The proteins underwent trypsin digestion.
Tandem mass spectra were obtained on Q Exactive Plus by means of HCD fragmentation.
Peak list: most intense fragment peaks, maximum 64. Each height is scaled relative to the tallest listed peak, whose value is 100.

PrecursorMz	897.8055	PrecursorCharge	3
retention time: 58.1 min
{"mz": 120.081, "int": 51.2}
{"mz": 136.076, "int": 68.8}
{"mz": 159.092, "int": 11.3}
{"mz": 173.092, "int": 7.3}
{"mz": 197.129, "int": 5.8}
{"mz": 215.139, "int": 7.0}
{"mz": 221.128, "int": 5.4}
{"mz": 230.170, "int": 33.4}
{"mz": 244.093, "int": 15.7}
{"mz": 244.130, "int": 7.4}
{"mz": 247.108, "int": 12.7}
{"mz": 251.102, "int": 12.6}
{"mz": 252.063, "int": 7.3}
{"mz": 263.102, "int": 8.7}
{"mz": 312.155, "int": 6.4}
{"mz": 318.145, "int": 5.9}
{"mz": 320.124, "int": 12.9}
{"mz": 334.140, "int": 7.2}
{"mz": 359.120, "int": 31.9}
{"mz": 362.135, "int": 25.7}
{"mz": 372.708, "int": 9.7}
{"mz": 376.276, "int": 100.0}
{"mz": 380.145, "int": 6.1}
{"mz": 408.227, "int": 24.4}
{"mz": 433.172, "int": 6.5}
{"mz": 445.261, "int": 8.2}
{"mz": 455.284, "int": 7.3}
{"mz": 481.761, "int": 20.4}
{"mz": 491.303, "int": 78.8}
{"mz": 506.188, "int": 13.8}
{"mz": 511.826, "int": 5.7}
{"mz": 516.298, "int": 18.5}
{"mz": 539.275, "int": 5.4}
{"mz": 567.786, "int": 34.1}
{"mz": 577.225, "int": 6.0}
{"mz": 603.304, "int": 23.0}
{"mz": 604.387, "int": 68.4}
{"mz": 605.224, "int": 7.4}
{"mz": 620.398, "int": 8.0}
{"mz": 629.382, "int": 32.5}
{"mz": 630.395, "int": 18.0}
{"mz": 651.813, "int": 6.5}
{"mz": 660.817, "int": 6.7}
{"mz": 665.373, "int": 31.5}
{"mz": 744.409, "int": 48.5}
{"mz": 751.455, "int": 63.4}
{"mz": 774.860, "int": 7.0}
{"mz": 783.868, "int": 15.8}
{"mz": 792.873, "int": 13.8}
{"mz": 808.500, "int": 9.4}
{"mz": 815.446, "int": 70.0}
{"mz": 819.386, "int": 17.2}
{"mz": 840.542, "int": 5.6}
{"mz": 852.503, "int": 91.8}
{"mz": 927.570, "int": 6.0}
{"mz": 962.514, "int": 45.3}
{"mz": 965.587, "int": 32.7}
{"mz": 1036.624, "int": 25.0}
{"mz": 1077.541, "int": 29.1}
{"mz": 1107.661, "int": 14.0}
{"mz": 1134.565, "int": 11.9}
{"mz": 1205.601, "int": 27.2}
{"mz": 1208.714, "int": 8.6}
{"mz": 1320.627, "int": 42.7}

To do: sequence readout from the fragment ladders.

Charge 3+ and m/z 897.8055 put the neutral mass of the precursor at 2690.395 Da.

y ladder, starting at 19.018 for water plus a proton, read from the C-terminus:
y1 376.276: +357.258 = K(+229.16)
y2 491.303: +115.027 = D
y3 604.387: +113.084 = L/I
y4 751.455: +147.068 = F
y5 852.503: +101.048 = T
y6 965.587: +113.084 = L/I
y7 1036.624: +71.037 = A
y8 1107.661: +71.037 = A
y9 1208.714: +101.053 = T
MH+ minus the last y ion: 1482.69 = an unread stretch

b series, reading in from the N-terminus, initial value a proton (1.007):
b2 445.261: +444.254 = maybe N + T, or Q + S, after taking off the terminal +229.16; order not shown
b3 516.298: +71.037 = A
b4 629.382: +113.084 = L/I
b5 744.409: +115.027 = D
b6 815.446: +71.037 = A
b7 962.514: +147.068 = F
b8 1077.541: +115.027 = D
b9 1134.565: +57.024 = G
b10 1205.601: +71.036 = A
b11 1320.627: +115.026 = D

From b 1320.627, y 1208.714 and the neutral mass: 163.07 = Y

Partial sequence: [gap 444.254]ALDAFDGADYTAALTFLDK(+229.16). Read L as L or I.

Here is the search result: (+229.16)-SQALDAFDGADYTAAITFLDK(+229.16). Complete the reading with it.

444.254 = (+229.16)-SQ (calculated 444.254)
The peptide's calculated mass is 2690.385 Da.

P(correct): 99%
Ions assigned: 376.276 is y1 | 852.503 is y5 | 491.303 is y2 | 815.446 is b6 | 136.076 is Y immonium | 604.387 is y3 | 751.455 is y4 | 120.081 is F immonium | 744.409 is b5 | 962.514 is b7 | 1320.627 is b11 | 230.170 is cleaved tag | 965.587 is y6 | 629.382 is b4 | 359.120 is internal DGAD | 1077.541 is b8 | 1205.601 is b10 | 362.135 is internal DYT-H2O | 1036.624 is y7 | 516.298 is b3 | 244.093 is internal DGA | 1107.661 is y8 | 320.124 is internal FDG | 1134.565 is b9 | 263.102 is internal FD | 1208.714 is y9 | 445.261 is b2 | 244.130 is internal TAA | 173.092 is internal TA | 334.140 is internal DAF | 215.139 is internal IT | 380.145 is internal DYT | 197.129 is internal IT-H2O